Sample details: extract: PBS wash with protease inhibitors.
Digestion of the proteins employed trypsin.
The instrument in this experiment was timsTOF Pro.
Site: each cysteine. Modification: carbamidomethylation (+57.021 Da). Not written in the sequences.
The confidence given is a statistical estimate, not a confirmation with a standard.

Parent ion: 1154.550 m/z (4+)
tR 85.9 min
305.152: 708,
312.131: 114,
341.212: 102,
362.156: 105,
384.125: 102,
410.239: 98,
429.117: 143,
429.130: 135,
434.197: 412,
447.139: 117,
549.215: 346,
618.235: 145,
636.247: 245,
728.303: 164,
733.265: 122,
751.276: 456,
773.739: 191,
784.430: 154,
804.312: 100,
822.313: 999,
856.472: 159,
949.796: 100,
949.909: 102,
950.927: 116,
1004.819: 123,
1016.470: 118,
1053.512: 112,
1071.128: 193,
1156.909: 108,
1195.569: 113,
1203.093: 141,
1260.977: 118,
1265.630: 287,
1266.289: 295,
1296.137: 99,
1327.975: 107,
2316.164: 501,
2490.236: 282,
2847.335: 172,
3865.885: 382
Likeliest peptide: [+27.9949]-IYEDSDAPLQLKGFYEEVSSPLLSEVNFHYPDNTVNSLTR, low
Interpreted peaks:
822.313  b_7
305.152  b_2
2316.164  y_20
751.276  b_6
434.197  b_3
549.215  b_4
2490.236  y_22
636.247  b_5
2847.335  y_25
618.235  b_5-H2O
733.265  b_6-H2O
1053.512  y_18++
804.312  b_7-H2O
949.796  y_25+++
410.239  internal APLQ